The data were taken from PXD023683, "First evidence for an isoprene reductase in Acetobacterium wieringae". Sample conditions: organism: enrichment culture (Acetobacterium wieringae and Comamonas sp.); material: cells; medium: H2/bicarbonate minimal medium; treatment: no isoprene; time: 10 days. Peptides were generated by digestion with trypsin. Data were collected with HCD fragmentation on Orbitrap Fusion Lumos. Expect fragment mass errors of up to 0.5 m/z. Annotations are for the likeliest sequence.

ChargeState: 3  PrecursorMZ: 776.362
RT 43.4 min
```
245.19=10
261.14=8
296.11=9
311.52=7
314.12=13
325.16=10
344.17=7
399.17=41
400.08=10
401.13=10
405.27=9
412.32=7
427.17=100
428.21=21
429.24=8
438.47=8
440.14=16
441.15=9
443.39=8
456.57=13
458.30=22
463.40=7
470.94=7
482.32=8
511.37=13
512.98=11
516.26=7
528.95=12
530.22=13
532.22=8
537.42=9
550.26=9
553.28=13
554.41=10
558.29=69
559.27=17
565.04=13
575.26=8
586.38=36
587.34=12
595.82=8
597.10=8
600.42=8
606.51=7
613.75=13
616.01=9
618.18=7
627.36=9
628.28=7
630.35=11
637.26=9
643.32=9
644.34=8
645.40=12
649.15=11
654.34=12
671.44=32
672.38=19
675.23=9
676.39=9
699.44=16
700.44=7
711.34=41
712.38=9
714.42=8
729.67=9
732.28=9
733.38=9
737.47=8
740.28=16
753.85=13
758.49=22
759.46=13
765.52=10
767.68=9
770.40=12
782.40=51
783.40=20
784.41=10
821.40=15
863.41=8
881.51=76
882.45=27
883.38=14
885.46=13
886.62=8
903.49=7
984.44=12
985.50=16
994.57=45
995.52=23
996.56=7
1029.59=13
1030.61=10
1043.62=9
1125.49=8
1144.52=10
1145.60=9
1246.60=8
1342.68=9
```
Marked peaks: none
Rank 1: not identified